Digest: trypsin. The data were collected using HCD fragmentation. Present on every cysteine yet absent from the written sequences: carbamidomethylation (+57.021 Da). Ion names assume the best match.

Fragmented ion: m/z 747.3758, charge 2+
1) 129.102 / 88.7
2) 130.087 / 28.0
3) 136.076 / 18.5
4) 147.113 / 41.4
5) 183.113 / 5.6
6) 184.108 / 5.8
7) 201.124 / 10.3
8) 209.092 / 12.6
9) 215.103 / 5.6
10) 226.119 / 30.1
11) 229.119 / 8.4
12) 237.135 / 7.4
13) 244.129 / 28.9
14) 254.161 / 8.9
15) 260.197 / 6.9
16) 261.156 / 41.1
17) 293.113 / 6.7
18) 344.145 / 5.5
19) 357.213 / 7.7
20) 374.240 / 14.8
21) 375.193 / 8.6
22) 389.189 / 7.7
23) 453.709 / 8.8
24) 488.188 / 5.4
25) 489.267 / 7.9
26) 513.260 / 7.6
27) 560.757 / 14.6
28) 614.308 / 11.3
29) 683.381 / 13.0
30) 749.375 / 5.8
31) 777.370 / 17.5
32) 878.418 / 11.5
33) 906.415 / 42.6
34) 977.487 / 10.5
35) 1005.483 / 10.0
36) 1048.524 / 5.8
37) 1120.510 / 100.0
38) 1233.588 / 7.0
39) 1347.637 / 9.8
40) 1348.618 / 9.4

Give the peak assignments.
{"147.113": "y1+", "261.156": "y2+", "374.240": "y3+", "489.267": "y4+", "254.161": "b2+", "513.260": "b4+", "614.308": "b5+", "777.370": "b6+", "389.189": "b6++", "906.415": "b7+", "453.709": "b7++", "1005.483": "b8+", "1120.510": "b9+", "560.757": "b9++", "1233.588": "b10+", "1347.637": "b11+", "129.102": "y1-H2O+", "130.087": "y1-NH3+", "244.129": "y2-NH3+", "237.135": "b2-NH3+", "749.375": "a6+", "878.418": "a7+", "977.487": "a8+", "201.124": "internal EV-CO", "215.103": "internal VD", "229.119": "internal EV", "293.113": "internal YE", "344.145": "internal EVD", "136.076": "immonium Y"}

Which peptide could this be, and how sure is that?
1. PRMQTYEVDLNK	99%

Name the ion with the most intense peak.
At m/z 1120.510 the ion is b9+, which denotes the first 9 residues (PRMQTYEVD), charge 1+.

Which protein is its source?
Succinate dehydrogenase [ubiquinone] iron-sulfur subunit, mitochondrial (Sdhb, Q9CQA3), residues 58 to 69.